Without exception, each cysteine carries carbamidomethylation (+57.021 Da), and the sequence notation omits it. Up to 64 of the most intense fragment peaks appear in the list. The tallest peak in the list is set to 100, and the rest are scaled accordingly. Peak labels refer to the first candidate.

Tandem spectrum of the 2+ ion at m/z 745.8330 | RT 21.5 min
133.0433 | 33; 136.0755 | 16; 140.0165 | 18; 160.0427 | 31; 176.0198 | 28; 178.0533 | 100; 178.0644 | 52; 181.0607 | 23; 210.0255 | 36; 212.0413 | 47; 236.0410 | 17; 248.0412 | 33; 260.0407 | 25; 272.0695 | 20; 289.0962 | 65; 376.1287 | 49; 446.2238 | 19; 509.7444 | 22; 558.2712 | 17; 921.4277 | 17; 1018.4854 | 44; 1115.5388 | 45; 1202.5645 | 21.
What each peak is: 446.22 = y4, 921.43 = y8, 1018.49 = y9, 509.74 = y9 2+, 1115.54 = y10, 558.27 = y10 2+, 1202.56 = y11, 289.10 = b2, 376.13 = b3, 272.07 = b2-NH3, 133.04 = a1, 136.08 = immonium Y
Leading candidate: CQSPPPTYNPSDK
Certainty: 90%
Other possibilities: n/a
Chemical formula: C63H95N17O23S
Monoisotopic mass: 1489.6507 Da
Bond coverage: 5 of 12
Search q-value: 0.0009
Order not shown by the fragments: C1-Q2, P6-N9, P10-K13

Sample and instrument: The biological source of the sample is Macrostomum lignano. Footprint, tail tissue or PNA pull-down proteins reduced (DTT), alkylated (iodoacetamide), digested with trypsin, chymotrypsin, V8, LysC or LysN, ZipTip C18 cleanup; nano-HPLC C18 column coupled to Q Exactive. Sample conditions: strain: DV1; material: adhesive footprints. Enzyme used for proteolysis: trypsin. Spectra from Q Exactive, fragmentation method HCD.